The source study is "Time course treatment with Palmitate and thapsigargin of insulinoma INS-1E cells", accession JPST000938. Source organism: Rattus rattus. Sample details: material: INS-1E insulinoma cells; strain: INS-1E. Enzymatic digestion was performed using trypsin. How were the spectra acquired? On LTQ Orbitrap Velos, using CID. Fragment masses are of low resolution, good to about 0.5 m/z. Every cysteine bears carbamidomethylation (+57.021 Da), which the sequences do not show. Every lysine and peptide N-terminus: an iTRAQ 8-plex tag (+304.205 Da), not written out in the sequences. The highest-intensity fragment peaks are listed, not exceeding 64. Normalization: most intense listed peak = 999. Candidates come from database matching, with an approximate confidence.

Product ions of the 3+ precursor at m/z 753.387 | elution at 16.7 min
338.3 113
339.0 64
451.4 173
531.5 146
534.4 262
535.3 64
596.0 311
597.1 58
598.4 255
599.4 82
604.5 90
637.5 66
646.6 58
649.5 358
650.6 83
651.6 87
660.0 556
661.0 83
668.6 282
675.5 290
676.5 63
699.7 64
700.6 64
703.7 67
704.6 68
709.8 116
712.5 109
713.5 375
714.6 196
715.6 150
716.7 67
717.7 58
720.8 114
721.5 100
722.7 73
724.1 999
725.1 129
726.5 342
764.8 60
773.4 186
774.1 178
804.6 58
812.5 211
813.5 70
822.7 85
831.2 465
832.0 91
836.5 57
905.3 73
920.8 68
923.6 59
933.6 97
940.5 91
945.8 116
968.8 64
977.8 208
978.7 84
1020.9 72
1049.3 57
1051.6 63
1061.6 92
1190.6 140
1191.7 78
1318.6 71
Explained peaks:
m/z 724.1: b9++
m/z 660.0: b8++
m/z 831.2: b11++
m/z 713.5: y3
m/z 596.0: b7++
m/z 675.5: b3
m/z 598.4: y2
m/z 812.5: y4
m/z 714.6: y3 M+1
m/z 773.4: b10++
m/z 451.4: y1
m/z 531.5: b6++
m/z 1190.6: b7
m/z 338.3: b3++
m/z 933.6: b5
m/z 1061.6: b6
m/z 940.5: y5
m/z 1191.7: b7 M+1
m/z 1318.6: b8
m/z 813.5: y4 M+1
m/z 676.5: b3 M+1
m/z 923.6: y5-NH3
m/z 804.6: b4
Candidate peptides:
1. RVDEEQEQQVDM[+15.9949]K (confident)
Modified residues: oxidation on M12
Chemical formula: C79[13C]14H156N26[15N]2O34S
Theoretical neutral mass: 2257.1470 Da
Intensity explained: 53%
Backbone bonds with an ion: 10 of 12
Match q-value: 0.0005
Measured neutral mass: 2257.139 Da
Stretches of unproven order: R1-D3